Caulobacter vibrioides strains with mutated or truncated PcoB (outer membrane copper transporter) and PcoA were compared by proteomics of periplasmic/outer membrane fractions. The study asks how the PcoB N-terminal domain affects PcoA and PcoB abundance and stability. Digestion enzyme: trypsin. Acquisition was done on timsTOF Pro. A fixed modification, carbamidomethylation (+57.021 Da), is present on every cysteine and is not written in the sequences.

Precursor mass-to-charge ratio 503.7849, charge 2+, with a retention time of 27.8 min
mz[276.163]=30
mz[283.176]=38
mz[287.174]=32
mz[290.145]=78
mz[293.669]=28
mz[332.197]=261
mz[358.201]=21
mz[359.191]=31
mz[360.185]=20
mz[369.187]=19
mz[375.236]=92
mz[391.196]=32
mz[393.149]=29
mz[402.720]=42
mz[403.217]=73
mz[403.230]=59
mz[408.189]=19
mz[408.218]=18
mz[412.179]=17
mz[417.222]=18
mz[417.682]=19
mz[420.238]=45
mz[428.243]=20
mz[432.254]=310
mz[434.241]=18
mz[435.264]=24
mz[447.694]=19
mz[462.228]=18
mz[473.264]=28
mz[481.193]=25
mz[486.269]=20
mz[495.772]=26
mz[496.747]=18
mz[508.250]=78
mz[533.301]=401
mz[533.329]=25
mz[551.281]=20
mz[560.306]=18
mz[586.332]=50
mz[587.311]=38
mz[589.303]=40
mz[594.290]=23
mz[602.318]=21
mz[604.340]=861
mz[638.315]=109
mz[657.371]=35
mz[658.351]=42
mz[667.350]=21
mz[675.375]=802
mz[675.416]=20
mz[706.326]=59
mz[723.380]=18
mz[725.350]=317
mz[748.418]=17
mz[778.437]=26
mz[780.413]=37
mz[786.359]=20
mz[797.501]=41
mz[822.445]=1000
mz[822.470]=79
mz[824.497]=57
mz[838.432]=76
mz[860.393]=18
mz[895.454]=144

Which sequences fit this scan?
AIFAATGVTR
Assignment confidence: secure

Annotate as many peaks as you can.
y8 (822.445) | y6 (604.340) | y7 (675.375) | y5 (533.301) | y4 (432.254) | b3 (332.197) | y3 (375.236) | y8-NH3++ (403.217) | b4 (403.230) | y6-H2O (586.332) | y7-NH3 (658.351) | y8-H2O++ (402.720) | y6-NH3 (587.311) | y7-H2O (657.371) | int. FAAT (391.196) | int. TGVT (359.191) | y2 (276.163) | y6-H2O++ (293.669) | y3-NH3 (358.201)

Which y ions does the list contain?
y2, y3, y4, y5, y6, y7 and y8.

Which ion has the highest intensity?
m/z 822.445: y8, the last 8 residues (FAATGVTR), charge 1+.

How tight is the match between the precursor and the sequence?
Calc. m/z 503.7876, error -5.4 ppm.